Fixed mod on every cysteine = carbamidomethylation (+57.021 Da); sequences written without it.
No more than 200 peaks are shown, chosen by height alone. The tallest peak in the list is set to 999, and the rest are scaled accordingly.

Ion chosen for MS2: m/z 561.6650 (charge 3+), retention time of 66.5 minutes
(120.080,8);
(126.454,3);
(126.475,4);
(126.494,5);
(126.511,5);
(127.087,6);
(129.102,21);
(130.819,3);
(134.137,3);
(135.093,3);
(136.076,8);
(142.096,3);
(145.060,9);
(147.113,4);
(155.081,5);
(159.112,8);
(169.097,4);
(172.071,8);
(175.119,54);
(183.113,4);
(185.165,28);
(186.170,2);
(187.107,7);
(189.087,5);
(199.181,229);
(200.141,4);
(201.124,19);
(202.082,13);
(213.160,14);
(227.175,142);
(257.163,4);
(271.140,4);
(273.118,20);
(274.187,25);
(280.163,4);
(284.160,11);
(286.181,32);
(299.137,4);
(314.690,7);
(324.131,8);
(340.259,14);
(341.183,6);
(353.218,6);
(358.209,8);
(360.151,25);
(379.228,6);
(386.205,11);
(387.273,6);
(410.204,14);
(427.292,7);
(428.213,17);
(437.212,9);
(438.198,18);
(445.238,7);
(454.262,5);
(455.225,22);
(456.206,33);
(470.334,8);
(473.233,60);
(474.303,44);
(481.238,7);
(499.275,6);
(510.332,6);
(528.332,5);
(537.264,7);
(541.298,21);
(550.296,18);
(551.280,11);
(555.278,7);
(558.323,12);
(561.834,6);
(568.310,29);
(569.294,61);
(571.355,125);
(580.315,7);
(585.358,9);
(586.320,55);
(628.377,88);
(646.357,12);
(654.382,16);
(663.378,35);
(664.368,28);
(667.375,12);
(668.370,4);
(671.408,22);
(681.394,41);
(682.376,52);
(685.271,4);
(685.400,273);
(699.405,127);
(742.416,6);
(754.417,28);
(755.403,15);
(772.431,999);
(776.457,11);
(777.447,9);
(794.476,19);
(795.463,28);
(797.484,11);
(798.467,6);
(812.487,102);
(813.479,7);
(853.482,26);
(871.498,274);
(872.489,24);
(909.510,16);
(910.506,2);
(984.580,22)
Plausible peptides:
* LILSTGNIVSGGPSIVR (99%)
Formula: C74H131N21O23; Theoretical neutral mass: 1681.9727 Da; Precursor error: +0.3 ppm; Explained intensity: 80%; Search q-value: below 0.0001; Protein match: GCS light chain (SMACR_06511, A0A8S8ZF87); Neutral mass: 1681.973 Da
Matched peaks: 127.087 GP-28 internal; 145.060 SG internal; 155.081 GP internal; 159.112 VS-28 internal; 169.097 VS-18 internal; 172.071 GN internal; 175.119 y1; 183.113 LS-18 internal; 185.165 IV-28 internal; 186.170 IV-28 internal iso1; 187.107 VS internal; 189.087 ST internal; 199.181 a2; 201.124 LS internal; 202.082 SGG internal; 213.160 IV internal; 227.175 b2; 257.163 y2-17; 273.118 TGN internal; 274.187 y2; 286.181 y5^2+; 299.137 SGGP internal; 314.690 y6^2+; 340.259 b3; 360.151 STGN internal; 386.205 TGNI internal; 387.273 y3; 427.292 b4; 474.303 y4; 510.332 b5-18; 541.298 y11-17^2+; 571.355 y5; 585.358 b6; 628.377 y6; 668.370 y7-17; 671.408 a7; 681.394 b7-18; 682.376 b7-17; 685.400 y7; 699.405 b7; 754.417 y8-18; 755.403 y8-17; 772.431 y8; 794.476 b8-18; 795.463 b8-17; 812.487 b8; 853.482 y9-18; 871.498 y9; 984.580 y10

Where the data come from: Material from Sordaria macrospora was analysed. The sample: strain: R19027 (wild type); genotype: wild type; genome: PRJNA391581; material: mycelium; time: 7 days; medium: BMM liquid medium; method: trypsin digestion, pH 8. Proteolysis was carried out with trypsin.